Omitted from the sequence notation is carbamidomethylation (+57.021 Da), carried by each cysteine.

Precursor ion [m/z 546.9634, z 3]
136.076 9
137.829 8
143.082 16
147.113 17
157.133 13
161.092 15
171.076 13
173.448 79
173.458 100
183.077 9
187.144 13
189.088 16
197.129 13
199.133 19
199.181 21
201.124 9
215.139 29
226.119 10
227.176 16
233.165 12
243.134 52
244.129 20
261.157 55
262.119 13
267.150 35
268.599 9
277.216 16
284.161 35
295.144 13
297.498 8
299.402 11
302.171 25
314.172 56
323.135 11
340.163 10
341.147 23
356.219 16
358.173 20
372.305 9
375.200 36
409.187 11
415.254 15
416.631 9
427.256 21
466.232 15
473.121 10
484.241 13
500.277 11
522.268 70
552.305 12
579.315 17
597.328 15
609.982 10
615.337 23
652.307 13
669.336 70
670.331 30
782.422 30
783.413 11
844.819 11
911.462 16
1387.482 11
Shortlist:
* STILEALEIFFNNK - firm, 99%
Mods: none
Explained intensity: 45%
Protein match: Uncharacterized protein (HMPREF0397_1329, D5RDP4)
Organism: Fusobacterium nucleatum
Order not fixed by the main ion series: S1-T2, E5-A6
Fragment matches:
y1 147.113
y2 261.157
y3 375.200
y4 522.268
y5 669.336
y6 782.422
y7 911.462
b2 189.088
b3 302.171
b4 415.254
b6 615.337
y2-NH3 244.129
y3-NH3 358.173
y5-NH3 652.307
b2-H2O 171.076
b3-H2O 284.161
b6-H2O 597.328
a2 161.092
int. LEA 314.172
int. ILE 356.219
int. FFN 409.187
int. ILEA 427.256

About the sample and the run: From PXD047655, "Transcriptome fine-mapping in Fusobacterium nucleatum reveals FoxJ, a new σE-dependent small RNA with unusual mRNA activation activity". Organism of origin: Fusobacterium nucleatum subsp. nucleatum ATCC 23726. Conditions of this sample: strain: ATCC 23726; material: cells; genome: NZ_CP028109.1. Proteins were subjected to digestion with trypsin. Which instrument and fragmentation? Orbitrap Fusion and HCD.